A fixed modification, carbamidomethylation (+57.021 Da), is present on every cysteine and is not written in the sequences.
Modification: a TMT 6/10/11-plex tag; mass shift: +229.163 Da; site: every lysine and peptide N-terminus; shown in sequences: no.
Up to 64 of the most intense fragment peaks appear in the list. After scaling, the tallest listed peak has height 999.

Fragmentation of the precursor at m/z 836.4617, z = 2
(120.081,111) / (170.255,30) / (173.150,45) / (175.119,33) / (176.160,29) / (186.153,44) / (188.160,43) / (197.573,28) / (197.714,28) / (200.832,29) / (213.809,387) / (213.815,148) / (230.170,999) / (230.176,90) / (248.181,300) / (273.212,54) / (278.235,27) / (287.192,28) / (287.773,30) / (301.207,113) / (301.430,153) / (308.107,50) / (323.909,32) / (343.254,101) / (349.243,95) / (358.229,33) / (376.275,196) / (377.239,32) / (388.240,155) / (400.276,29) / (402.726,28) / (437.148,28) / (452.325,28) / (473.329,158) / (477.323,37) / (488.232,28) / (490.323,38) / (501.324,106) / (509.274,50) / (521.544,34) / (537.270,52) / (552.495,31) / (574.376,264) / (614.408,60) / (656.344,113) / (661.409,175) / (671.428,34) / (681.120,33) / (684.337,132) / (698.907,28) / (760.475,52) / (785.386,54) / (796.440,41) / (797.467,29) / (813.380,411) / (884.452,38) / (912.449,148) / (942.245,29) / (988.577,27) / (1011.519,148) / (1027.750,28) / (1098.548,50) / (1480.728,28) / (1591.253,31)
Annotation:
immonium F	120.081
intact tag	230.170
a1	349.243
y1	376.275
b1	377.239
int. CFE	437.148
y2	477.323
a2	509.274
b2	537.270
y3	574.376
a3	656.344
y4	661.409
b3	684.337
y5	760.475
a4	785.386
b4	813.380
a5	884.452
b5	912.449
b6	1011.519
b7	1098.548
Likeliest peptide: FCFEVVSPTK
Confidence: very strong
PTMs: only the fixed ones
Error: -1.1 ppm
Matched intensity: 53%
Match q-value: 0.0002
Neutral mass: 1670.909 Da

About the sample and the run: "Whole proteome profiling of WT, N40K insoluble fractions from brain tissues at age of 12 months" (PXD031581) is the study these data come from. Organism: Mus musculus. Conditions of this sample: run type: fraction series; material: hippocampus; time: 12 months of age; extract: RIPA-insoluble fraction (8 M urea, 2% SDS); tmt mix: wild type and N40K transgenic; fraction: 28. The sample was digested using trypsin. Which instrument and fragmentation? Q Exactive HF and HCD.